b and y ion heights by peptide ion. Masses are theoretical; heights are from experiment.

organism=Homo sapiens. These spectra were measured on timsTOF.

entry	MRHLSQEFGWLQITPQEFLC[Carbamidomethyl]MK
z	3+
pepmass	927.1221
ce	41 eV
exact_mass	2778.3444
#mass	norm. int. (%)	Ion
414.193	66.4	y6++
515.250	98.1	b8++
754.386	46.1	y12++
757.372	87.5	b12++
875.936	100.0	y14++
949.471	89.4	y15++
955.438	40.4	y7
976.994	54.8	b16++
1013.992	75.0	y16++
1246.609	89.4	y20++

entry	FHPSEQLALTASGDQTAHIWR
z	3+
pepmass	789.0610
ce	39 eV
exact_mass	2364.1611
#mass	norm. int. (%)	Ion
285.135	50.0	b2
455.725	44.1	b8++
469.219	41.7	b4
474.282	29.9	y3
611.341	23.5	y4
621.305	32.3	y11++
726.321	25.5	b6
728.371	11.8	y13++
783.426	20.6	y6
839.405	25.0	b7
910.442	32.8	b8
911.485	10.3	y7
1026.512	12.7	y8
1041.024	100.0	y19++
1083.533	24.5	y9
1170.565	5.4	y10
1241.602	26.5	y11
1342.650	21.1	y12

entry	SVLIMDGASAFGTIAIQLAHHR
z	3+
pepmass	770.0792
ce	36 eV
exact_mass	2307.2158
#mass	norm. int. (%)	Ion
300.192	39.8	b3
413.276	17.1	b4
449.237	17.9	y3
520.274	26.8	y4
544.316	26.0	b5
608.849	30.1	y11++
633.358	19.9	y5
682.383	49.6	y12++
761.417	35.0	y6
761.418	59.8	y14++
796.936	26.0	y15++
825.447	23.2	y16++
874.501	30.9	y7
882.961	58.9	y17++
945.538	26.8	y8
948.481	100.0	y18++
1005.023	43.1	y19++
1061.565	68.3	y20++
1159.669	19.9	y10
1216.691	28.5	y11
1363.759	34.2	y12

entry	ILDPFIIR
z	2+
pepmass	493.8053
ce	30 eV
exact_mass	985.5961
#mass	norm. int. (%)	Ion
548.355	25.3	y4
645.408	100.0	y5
699.408	31.9	b6
760.435	56.6	y6
873.519	12.1	y7

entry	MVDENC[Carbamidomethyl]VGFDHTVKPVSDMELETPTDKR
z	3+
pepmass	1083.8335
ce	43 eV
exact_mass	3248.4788
#mass	norm. int. (%)	Ion
303.214	95.5	y2
711.332	38.2	y12++
749.259	100.0	b6
816.861	11.2	b14++
1099.542	10.1	y19++
1145.993	27.0	b20++
1167.445	29.2	b10
1173.076	70.8	y20++
1219.599	36.0	y10